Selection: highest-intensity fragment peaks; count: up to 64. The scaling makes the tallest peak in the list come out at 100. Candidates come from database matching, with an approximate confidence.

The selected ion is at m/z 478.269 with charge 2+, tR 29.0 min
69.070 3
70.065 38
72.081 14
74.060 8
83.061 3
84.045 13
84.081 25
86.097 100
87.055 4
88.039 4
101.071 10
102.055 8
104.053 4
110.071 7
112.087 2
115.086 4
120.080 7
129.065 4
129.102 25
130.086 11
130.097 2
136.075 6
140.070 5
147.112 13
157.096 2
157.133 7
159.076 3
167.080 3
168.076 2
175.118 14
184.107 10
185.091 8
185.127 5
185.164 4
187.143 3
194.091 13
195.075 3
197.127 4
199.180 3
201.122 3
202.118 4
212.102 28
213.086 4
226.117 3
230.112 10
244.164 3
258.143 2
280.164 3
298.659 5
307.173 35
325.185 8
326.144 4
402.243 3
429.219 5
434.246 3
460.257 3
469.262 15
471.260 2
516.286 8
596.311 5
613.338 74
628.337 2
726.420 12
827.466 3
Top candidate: QTIPNNIR
Confidence: confident, 99%
Not ruled out: none close
Mods: none
Theoretical neutral mass: 954.5247 Da
Matched intensity: 62%
Cleavages seen: 6 of 7
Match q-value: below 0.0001
Protein match: Wiskott-Aldrich syndrome protein family member (WASF2, A0A671UCB4)
Location: 16-23
Order not fixed by the main ion series: N6-I7
Explained peaks:
70.065 imm. P
74.060 imm. T
84.045 imm. Q-NH3
86.097 imm. L/I
87.055 imm. N
101.071 a1
112.087 imm. R-NH3
175.118 y1
202.118 a2
212.102 b2-H2O
213.086 b2-NH3
230.112 b2
298.659 y5-NH3++
307.173 y5++
325.185 b3-H2O
326.144 PNN internal
402.243 y3
469.262 prec-H2O++
516.286 y4
596.311 y5-NH3
613.338 y5
726.420 y6
827.466 y7

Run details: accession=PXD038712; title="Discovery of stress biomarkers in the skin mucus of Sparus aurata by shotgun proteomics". Organism(s): Sparus aurata. Gilthead seabream were exposed to mild and more intense levels of different stressors (overcrowding, repeated net-handling, hypoxia) in triplicate tanks, with four fish per tank sampled. Skin mucus proteomes were profiled by shotgun proteomics to find minimally invasive stress biomarkers and stress-related pathway changes. Proteins were cut into peptides with trypsin. Instrument: Q Exactive.